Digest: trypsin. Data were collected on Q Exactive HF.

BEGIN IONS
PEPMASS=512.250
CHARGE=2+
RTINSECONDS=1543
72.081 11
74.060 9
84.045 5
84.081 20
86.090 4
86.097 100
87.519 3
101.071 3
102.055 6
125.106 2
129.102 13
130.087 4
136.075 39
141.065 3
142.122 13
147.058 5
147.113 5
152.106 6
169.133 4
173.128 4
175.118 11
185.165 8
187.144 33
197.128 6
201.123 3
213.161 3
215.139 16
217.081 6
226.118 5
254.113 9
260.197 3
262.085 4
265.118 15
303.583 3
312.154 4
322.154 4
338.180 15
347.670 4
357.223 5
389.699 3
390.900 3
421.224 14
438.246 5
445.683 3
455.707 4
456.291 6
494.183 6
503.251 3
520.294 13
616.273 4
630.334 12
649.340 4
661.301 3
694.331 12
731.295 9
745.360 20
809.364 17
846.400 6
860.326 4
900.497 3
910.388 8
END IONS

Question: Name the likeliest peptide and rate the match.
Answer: LTDC(pam)VVM(ox)R [0.99]

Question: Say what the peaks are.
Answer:
Imm-V	72.081
Imm-T	74.060
Imm-L/I	86.097
y1	175.118
a2	187.144
b2-H2O	197.128
b2	215.139
internal-TD	217.081
b3-H2O	312.154
y2	322.154
y5²⁺	347.670
y3-CH4SO	357.223
y3	421.224
y7²⁺	455.707
y4-CH4SO	456.291
precursor-H2O²⁺	503.251
y4	520.294
y5-CH4SO	630.334
y5	694.331
y6-CH4SO	745.360
y6	809.364

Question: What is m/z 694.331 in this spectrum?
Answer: The annotation at m/z 694.331 is y5, which stands for the last 5 residues (CVVMR), charge 1+.

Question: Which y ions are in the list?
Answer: y1, y2, y3, y4, y5, y6 and y7.